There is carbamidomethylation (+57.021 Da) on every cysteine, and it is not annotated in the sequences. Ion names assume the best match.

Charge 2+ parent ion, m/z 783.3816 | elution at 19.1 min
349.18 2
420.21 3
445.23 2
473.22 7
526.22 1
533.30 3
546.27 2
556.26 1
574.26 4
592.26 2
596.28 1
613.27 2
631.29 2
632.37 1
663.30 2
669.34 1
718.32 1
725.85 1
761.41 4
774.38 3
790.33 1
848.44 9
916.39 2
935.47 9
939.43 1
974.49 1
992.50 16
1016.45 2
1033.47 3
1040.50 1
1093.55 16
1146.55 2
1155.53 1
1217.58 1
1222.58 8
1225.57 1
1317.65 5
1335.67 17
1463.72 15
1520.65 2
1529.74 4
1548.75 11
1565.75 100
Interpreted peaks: 1565.75 is precursor, 1335.67 is y13, 992.50 is y10, 1093.55 is y11, 848.44 is y8, 935.47 is y9, 1222.58 is y12, 473.22 is b4, 1317.65 is y13-H2O, 574.26 is b5, 761.41 is y7, 1033.47 is b10, 774.38 is precursor-H2O++, 420.21 is y4, 533.30 is y5, 631.29 is b6, 1146.55 is b11, 546.27 is a5, 916.39 is b9-H2O, 445.23 is a4, 349.18 is y3, 613.27 is b6-H2O, 556.26 is b5-H2O, 974.49 is y10-H2O, 1217.58 is b12, 718.32 is b7, 632.37 is y6
Matches:
- TELETGSSEVIASSR (prob. 0.99)
Modifications: none; Chemical formula: C63H108N18O28; Monoisotopic mass: 1564.7580 Da; Precursor mass error: -6.0 ppm; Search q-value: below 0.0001; From protein: Het-C-domain-containing protein (PDIGIT_LOCUS12639, A0A9W4UNZ0); Protein positions: 429-443; Organism: Periconia digitata; Neutral mass: 1564.749 Da; Residues the ladder does not order: T1-E2, S13-R15
Likely also present: DPGAANTYLASGDTGR (2+), giving 592.26 is y6, 663.30 is y7, 790.33 is b8, 1040.50 is y10, 1225.57 is y12

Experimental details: Sampled organism(s): Periconia digitata. Experimental condition: strain: Y3 (CNCM I-4278); material: mycelium. Digestion of the proteins employed trypsin. The measurements were made on timsTOF Pro.